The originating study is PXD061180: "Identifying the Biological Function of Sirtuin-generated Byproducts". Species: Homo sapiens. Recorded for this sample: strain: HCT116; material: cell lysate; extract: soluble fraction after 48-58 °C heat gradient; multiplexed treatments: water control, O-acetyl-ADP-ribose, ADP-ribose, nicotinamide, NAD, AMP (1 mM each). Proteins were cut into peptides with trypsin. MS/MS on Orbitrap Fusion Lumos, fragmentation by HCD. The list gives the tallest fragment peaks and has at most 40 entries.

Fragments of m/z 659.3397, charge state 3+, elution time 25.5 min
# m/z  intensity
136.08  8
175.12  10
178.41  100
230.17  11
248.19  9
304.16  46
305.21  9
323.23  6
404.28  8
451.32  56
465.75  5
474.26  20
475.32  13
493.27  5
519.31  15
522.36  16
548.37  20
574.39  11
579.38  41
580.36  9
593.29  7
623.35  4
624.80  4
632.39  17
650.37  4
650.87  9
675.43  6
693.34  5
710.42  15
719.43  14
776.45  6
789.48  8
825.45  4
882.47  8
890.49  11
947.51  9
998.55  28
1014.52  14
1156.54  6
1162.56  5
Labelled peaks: y1 (451.32) | y2 (522.36) | y3 (579.38) | y4 (710.42) | y5 (825.45) | y6 (882.47) | b1 (404.28) | b2 (519.31) | b3 (632.39) | b4 (719.43) | b5 (776.45) | b6 (890.49) | b7 (947.51) | cleaved tag (305.21)
Proposed peptide: (tmtpro)-VDISGNGM(ox)GDMGAK(tmtpro)
Posterior probability: 99%
Modified residues: a TMTpro tag on the N-terminus, oxidation on M8 and a TMTpro tag on K14 | Molecular formula: C69[13C]14H140N18[15N]4O28S2 | Monoisotopic mass: 1975.0000 Da | Intensity explained: 38% | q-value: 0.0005 | Measured neutral mass: 1974.997 Da